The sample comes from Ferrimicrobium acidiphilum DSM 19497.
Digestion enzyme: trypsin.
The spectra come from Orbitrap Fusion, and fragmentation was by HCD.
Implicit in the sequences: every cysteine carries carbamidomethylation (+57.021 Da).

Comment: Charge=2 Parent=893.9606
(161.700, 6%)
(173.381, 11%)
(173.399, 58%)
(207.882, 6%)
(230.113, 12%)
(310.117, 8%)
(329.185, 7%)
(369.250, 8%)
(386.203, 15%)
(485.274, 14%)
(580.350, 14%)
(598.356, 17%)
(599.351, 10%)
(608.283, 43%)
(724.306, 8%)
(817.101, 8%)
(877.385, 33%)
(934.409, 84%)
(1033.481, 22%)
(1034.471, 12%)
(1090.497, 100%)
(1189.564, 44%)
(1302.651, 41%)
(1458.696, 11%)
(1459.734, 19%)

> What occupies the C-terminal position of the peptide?
That is arginine (R).

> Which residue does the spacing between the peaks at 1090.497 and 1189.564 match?
A difference of 99.067 is observed; it matches valine (V), residue mass 99.068.

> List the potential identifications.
{"TGAVGVLVGVGPGN(deam)ACTTR": "confident"}

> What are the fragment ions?
1090.497 y11; 934.409 y9; 1189.564 y12; 608.283 y5; 1302.651 y13; 877.385 y8; 1033.481 y10; 598.356 b7; 386.203 b5; 580.350 b7-H2O; 485.274 b6; 230.113 b3; 369.250 internal VGVL; 329.185 b4